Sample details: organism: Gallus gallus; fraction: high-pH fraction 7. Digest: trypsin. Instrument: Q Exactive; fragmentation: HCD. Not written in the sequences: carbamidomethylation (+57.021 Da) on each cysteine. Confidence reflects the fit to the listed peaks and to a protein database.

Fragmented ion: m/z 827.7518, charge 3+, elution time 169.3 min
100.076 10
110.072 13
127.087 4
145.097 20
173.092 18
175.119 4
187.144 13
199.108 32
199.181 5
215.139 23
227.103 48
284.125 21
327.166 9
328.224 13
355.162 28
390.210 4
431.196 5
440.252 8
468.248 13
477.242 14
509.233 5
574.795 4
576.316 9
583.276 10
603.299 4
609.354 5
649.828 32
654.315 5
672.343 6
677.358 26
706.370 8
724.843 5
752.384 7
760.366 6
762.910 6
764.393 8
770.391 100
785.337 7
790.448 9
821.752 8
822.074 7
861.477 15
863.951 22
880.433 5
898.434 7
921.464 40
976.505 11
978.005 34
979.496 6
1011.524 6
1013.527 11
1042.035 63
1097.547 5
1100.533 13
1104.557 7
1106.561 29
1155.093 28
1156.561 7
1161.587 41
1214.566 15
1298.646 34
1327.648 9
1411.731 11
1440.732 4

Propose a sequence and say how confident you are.
ATPEGAIDAMLIHGQDAITVSSAGR (firm)

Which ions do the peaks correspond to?
175.119  y1 +R
390.210  y4 +SAG
477.242  y5 +S
576.316  y6 +V
677.358  y7 +T
790.448  y8 +I
861.477  y9 +A
976.505  y10 +D
1104.557  y11 +Q
1161.587  y12 +G
1298.646  y13 +H
649.828  y13²⁺
1411.731  y14 +I
706.370  y14²⁺
762.910  y15²⁺ +L
863.951  y17²⁺ +AM
921.464  y18²⁺ +D
978.005  y19²⁺ +I
1013.527  y20²⁺ +A
1042.035  y21²⁺ +G
1106.561  y22²⁺ +E
1155.093  y23²⁺ +P
770.391  y23³⁺
173.092  b2 +AT
1097.547  y22-H2O²⁺
509.233  b6-H2O
145.097  a2
821.752  prec-H2O³⁺
822.074  prec-NH3³⁺
187.144  int(IT-CO)
199.108  int(TP)
215.139  int(IT)
227.103  int(PE)
284.125  int(PEG)
355.162  int(PEGA)
431.196  int(IDAM)
468.248  int(PEGAI)
583.276  int(PEGAID)
110.072  Imm-H